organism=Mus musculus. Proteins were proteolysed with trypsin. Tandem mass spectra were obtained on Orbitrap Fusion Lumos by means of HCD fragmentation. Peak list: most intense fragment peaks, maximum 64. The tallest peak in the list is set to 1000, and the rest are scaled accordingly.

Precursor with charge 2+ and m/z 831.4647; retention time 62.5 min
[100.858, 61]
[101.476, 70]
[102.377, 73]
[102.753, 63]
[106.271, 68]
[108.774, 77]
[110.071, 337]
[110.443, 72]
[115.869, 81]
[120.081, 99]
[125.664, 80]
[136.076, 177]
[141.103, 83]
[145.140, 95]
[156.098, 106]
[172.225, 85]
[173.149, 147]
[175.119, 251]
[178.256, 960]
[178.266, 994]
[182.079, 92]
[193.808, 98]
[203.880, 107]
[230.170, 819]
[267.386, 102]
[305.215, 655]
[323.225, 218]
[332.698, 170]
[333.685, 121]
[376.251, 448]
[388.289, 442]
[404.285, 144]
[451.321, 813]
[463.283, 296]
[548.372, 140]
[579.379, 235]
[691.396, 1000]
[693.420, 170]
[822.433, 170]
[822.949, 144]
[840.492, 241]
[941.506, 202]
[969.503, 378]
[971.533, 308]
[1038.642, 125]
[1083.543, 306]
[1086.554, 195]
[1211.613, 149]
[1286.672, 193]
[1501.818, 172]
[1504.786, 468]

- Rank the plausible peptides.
  (tmtpro)-ASLDMFNQK(tmtpro), very strong

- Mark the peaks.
  imm(F) at 120.081 | tag ion at 305.215 | b1 at 376.251 | y1 at 451.321 | b2 at 463.283 | a3 at 548.372 | y2 at 579.379 | b4 at 691.396 | y3 at 693.420 | b5 at 822.433 | precursor-NH3(2+) at 822.949 | y4 at 840.492 | a6 at 941.506 | b6 at 969.503 | y5 at 971.533 | b7 at 1083.543 | y6 at 1086.554 | b8 at 1211.613 | y8 at 1286.672

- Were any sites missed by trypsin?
  None present.